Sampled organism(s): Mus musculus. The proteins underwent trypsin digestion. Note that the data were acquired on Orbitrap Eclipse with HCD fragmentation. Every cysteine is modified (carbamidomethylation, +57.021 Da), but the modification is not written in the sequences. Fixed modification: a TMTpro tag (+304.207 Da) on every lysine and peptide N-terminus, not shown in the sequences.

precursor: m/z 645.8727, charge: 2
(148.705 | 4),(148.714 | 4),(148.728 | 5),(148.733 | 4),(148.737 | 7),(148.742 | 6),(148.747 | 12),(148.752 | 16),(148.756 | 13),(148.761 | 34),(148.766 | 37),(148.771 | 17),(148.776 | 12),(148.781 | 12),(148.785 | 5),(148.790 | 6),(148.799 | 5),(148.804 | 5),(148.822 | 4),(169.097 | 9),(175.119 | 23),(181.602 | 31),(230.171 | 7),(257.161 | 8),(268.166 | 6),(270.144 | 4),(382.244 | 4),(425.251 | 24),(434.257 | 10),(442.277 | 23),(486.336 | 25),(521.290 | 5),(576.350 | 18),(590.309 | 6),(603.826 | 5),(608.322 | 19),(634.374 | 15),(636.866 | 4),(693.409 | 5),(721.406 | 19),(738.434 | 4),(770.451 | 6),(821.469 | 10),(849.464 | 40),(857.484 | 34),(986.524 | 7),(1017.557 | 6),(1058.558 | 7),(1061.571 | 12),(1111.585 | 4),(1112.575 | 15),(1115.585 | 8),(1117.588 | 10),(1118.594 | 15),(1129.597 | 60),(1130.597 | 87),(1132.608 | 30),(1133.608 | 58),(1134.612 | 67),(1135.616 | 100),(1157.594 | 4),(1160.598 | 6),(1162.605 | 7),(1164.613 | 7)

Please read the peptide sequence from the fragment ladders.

The precursor is at m/z 645.8727, its charge is 2+, and its neutral mass is 1289.731 Da.

y ladder (C-terminus first), start = water + proton (19.018):
y1 175.119: +156.101 = R
y? 442.277: +267.158 = a gap (residues unknown)
y? 770.451: +328.174 = a gap (residues unknown)
y? 857.484: +87.033 = S
Delta mass, final y ion to intact peptide (MH+): 433.25 = E with the terminal +304.21

b series, reading in from the N-terminus, initial value a proton (1.007):
b1 434.257: +433.250 = E with the terminal +304.21
b2 521.290: +87.033 = S
b3 608.322: +87.032 = S
b4 721.406: +113.084 = L/I
b5 849.464: +128.058 = Q
b7 1017.557: +168.093 = a gap that could be A + P
Taking water and the last b ion from MH+ leaves 255.17 = a gap that could be R + V

b 1017.557 plus y 175.119 differs from the neutral mass plus two protons by 99.07 = V

The steps fix ESSLQ{168.093}VR, where a mass stands for residues that they leave open. L = Leu or Ile.

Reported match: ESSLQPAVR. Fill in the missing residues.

PA weighs 168.090, for the gap of 168.093.
Its calculated mass is 1289.726 Da, and the precursor gives 1289.731.

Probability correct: 99%
Explained peaks:
y1 175.12
y2-NH3 257.16
internal PAV 268.17
y4-NH3 425.25
b1 434.26
y4 442.28
b2 521.29
b3-H2O 590.31
b3 608.32
precursor-H2O 2+ 636.87
a4 693.41
b4 721.41
y7 770.45
a5 821.47
b5 849.46
y8 857.48
b7 1017.56